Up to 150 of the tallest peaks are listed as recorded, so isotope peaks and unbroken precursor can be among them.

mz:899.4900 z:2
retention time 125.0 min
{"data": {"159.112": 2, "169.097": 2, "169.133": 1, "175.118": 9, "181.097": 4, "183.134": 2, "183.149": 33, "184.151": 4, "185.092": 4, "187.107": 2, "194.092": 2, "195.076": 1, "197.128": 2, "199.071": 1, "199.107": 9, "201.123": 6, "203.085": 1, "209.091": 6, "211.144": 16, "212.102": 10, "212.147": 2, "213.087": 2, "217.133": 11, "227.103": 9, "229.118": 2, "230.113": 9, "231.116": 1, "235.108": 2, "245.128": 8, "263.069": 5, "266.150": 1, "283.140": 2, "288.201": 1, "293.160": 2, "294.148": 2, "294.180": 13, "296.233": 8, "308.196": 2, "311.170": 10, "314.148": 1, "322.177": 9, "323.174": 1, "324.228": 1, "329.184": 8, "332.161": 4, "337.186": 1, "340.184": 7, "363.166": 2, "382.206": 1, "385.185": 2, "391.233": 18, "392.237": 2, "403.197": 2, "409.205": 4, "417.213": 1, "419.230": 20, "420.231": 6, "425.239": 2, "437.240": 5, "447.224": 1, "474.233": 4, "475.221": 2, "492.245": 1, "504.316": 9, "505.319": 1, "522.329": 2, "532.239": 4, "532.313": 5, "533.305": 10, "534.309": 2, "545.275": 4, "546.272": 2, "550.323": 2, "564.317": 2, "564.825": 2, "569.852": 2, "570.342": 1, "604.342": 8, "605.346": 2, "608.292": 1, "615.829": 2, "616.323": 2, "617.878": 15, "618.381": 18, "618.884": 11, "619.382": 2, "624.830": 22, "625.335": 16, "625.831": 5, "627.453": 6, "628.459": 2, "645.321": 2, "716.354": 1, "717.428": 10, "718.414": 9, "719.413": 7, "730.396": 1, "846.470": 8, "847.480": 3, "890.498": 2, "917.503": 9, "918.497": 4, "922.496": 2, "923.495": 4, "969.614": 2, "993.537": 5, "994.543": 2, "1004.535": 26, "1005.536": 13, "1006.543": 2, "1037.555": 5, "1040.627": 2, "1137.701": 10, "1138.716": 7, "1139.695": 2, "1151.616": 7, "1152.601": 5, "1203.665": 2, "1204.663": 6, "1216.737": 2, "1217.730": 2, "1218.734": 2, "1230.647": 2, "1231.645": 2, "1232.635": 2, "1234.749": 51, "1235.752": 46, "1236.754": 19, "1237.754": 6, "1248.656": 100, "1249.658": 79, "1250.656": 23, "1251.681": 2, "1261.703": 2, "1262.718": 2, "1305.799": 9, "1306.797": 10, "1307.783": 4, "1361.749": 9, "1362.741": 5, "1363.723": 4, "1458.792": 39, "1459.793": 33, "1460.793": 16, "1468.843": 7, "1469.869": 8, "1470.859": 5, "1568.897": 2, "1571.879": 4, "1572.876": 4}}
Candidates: {"EPLPLPFSAELAGSTLR": 0.99}
Modified residues: none
Chemical formula: C82H132N20O25
Bonds covered: 13 of 16
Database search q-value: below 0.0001
Observed mass: 1796.965 Da
Order not fixed by the main ion series: E1-P2, G13-T15
Peaks accounted for:
175.118,y1
183.149,internal-PL-CO
184.151,internal-PL-CO M+1
199.107,a2
209.091,b2-H2O
211.144,internal-PL
212.147,internal-PL M+1
217.133,internal-PF-CO
227.103,b2
235.108,internal-FS
245.128,internal-PF
288.201,y2
308.196,internal-PLP
314.148,internal-PFS-H2O
322.177,b3-H2O
324.228,internal-LPL
332.161,internal-PFS
340.184,b3
403.197,internal-PFSA
419.230,b4-H2O
420.231,b4-H2O M+1
437.240,b4
522.329,a5
532.239,internal-PFSAE
532.313,b5-H2O
533.305,y5
534.309,y5 M+1
550.323,b5
604.342,y6
605.346,y6 M+1
615.829,y12-H2O 2+
616.323,y12-NH3 2+
624.830,y12 2+
625.335,y12 2+ M+1
625.831,y12 2+ M+2
645.321,internal-PFSAEL
717.428,y7
846.470,y8
847.480,y8 M+1
917.503,y9
1004.535,y10
1005.536,y10 M+1
1006.543,y10 M+2
1151.616,y11
1230.647,y12-H2O
1231.645,y12-H2O M+1
1248.656,y12
1249.658,y12 M+1
1250.656,y12 M+2
1361.749,y13
1362.741,y13 M+1
1458.792,y14
1459.793,y14 M+1
1460.793,y14 M+2
1571.879,y15
1572.876,y15 M+1
Likely also present: QTVYAPPAGAVDLLLIR (2+), giving b2 230.113, b3 329.184, b4 492.245, y5 627.453, y9 969.614, y11 1137.701, y12 1234.749, y14 1468.843

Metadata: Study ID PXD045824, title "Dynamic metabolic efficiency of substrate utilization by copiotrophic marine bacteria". Organisms in this study: Alteromonas macleodii and Ruegeria pomeroyi DSS-3. Sample conditions: strain: DSS-3; material: cells; medium: acetate. Cleavage enzyme: trypsin. Instrument used: Orbitrap Fusion.